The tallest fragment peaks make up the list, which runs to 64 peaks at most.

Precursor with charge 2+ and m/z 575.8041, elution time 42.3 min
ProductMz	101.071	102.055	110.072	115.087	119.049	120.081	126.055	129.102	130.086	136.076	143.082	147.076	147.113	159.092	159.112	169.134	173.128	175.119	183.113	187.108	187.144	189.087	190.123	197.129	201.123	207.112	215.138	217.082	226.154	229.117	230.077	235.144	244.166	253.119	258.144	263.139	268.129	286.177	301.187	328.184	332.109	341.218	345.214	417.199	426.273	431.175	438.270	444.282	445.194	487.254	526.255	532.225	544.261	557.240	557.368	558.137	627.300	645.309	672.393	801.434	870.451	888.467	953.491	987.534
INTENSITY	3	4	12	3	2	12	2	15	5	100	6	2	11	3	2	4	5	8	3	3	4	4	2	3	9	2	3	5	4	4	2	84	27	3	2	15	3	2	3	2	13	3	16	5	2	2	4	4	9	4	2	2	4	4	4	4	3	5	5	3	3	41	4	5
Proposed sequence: YVSEDIVTPK
Estimated probability: 0.99
Modified residues: none
Molecular formula: C52H83N11O18
Calculated monoisotopic mass: 1149.5918 Da
Precursor mass error: +1.6 ppm
Intensity explained: 75%
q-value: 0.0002
Order not fixed by the main ion series: none
Annotation:
* 147.113 = y1 +K
* 244.166 = y2 +P
* 345.214 = y3 +T
* 444.282 = y4 +V
* 557.368 = y5 +I
* 672.393 = y6 +D
* 801.434 = y7 +E
* 888.467 = y8 +S
* 987.534 = y9 +V
* 263.139 = b2 +YV
* 129.102 = y1-H2O
* 130.086 = y1-NH3
* 226.154 = y2-H2O
* 328.184 = y3-NH3
* 426.273 = y4-H2O
* 870.451 = y8-H2O
* 235.144 = a2
* 159.112 = int. VS-CO
* 173.128 = int. VT-CO
* 183.113 = int. VT-H2O
* 187.108 = int. VS
* 189.087 = int. SE-CO
* 201.123 = int. VT
* 217.082 = int. SE
* 229.117 = int. DI
* 332.109 = int. SED
* 431.175 = int. VSED
* 445.194 = int. SEDI
* 102.055 = imm(E)
* 136.076 = imm(Y)

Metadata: Sample species: Drosophila melanogaster. Digestion of the proteins employed trypsin. Acquired on Q Exactive with HCD.